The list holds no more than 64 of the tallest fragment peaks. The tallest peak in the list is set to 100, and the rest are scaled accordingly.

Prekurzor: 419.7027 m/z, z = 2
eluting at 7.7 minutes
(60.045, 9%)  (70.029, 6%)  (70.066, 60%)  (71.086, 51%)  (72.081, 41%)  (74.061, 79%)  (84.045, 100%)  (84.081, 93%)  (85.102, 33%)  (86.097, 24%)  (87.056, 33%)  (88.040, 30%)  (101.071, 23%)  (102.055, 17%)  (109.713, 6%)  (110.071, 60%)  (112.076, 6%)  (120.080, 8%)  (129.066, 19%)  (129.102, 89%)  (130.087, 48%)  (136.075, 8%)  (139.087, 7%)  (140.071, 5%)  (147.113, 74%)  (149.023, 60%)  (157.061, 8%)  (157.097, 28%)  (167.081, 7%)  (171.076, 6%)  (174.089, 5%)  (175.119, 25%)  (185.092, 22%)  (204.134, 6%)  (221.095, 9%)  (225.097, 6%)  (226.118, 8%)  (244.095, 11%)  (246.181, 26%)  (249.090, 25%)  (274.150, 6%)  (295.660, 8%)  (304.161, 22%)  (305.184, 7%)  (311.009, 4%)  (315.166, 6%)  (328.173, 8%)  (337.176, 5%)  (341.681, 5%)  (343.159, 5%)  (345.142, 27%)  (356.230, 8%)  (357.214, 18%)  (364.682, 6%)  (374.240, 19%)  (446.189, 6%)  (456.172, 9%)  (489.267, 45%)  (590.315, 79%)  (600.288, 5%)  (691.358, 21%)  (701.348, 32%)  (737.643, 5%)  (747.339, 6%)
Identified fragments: {"84.045": "imm Q-NH3", "84.081": "imm K-NH3", "129.102": "y1-H2O", "74.061": "imm T", "590.315": "y5", "147.113": "y1", "130.087": "y1-NH3", "489.267": "y4", "72.081": "imm V", "88.040": "imm D", "345.142": "TDQ internal", "246.181": "y2", "249.090": "b2", "101.071": "imm Q", "185.092": "b2-CH4SO", "691.358": "y6", "374.240": "y3", "357.214": "y3-NH3", "221.095": "a2", "295.660": "y5++", "356.230": "y3-H2O", "446.189": "TTDQ internal", "337.176": "y6-H2O++", "343.159": "DQV internal"}
Ranking:
* M[Oxidation]TTDQVK [99%]
Modified residues: oxidation on M1
Formula: C33H59N9O14S
Calculated mass: 837.3902 Da
Precursor error: +0.7 ppm
Bonds covered: 6 of 6
Protein match: Uncharacterized protein (MEDL_40995, A0A8S3T8K3)
Residues: 124-130
Precursor neutral mass: 837.391 Da
Residues the ladder does not order: none

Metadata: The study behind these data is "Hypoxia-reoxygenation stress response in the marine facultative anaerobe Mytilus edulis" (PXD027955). Biological source: Mytilus edulis. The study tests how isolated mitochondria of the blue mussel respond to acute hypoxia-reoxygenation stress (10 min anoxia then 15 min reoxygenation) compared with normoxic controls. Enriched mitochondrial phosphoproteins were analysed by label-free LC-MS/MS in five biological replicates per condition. Sample conditions: material: digestive gland mitochondria; extract: phosphoprotein enrichment; treatment: normoxic control. Enzyme: trypsin. Tandem mass spectra were obtained on Q Exactive.